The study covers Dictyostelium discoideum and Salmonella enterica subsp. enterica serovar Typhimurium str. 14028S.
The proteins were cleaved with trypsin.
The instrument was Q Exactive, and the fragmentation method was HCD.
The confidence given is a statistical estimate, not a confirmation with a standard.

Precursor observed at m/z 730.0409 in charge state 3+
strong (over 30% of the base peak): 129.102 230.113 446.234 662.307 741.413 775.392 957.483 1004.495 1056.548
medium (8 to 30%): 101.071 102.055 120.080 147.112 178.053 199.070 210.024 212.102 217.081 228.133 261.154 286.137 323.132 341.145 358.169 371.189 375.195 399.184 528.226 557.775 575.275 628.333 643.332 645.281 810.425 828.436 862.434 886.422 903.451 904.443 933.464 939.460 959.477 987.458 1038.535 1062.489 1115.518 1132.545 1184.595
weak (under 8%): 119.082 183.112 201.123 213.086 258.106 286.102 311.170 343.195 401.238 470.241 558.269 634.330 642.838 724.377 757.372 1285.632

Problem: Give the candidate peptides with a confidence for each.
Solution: KLEQELSEVQTQLSEANNK (confident)

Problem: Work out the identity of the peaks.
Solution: 147.11 -> y1 | 261.15 -> y2 | 375.20 -> y3 | 446.23 -> y4 | 575.28 -> y5 | 662.31 -> y6 | 775.39 -> y7 | 903.45 -> y8 | 1004.50 -> y9 | 1132.55 -> y10 | 628.33 -> b5 | 741.41 -> b6 | 828.44 -> b7 | 957.48 -> b8 | 1056.55 -> b9 | 643.33 -> b11++ | 129.10 -> y1-H2O | 358.17 -> y3-NH3 | 645.28 -> y6-NH3 | 757.37 -> y7-H2O | 886.42 -> y8-NH3 | 987.46 -> y9-NH3 | 1115.52 -> y10-NH3 | 557.78 -> y10-H2O++ | 558.27 -> y10-NH3++ | 724.38 -> b6-NH3 | 810.43 -> b7-H2O | 470.24 -> b8-H2O++ | 1038.54 -> b9-H2O | 634.33 -> b11-H2O++ | 183.11 -> internal-LS-H2O | 199.07 -> internal-SE-H2O | 201.12 -> internal-LS | 212.10 -> internal-QT-H2O | 217.08 -> internal-SE | 228.13 -> internal-VQ | 230.11 -> internal-QT | 258.11 -> internal-EQ | 343.20 -> internal-TQL | 371.19 -> internal-LEQ | 101.07 -> immonium Q | 102.06 -> immonium E

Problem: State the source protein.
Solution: Myosin-2 heavy chain (mhcA, P08799, Dictyostelium discoideum), residues 1231 to 1249.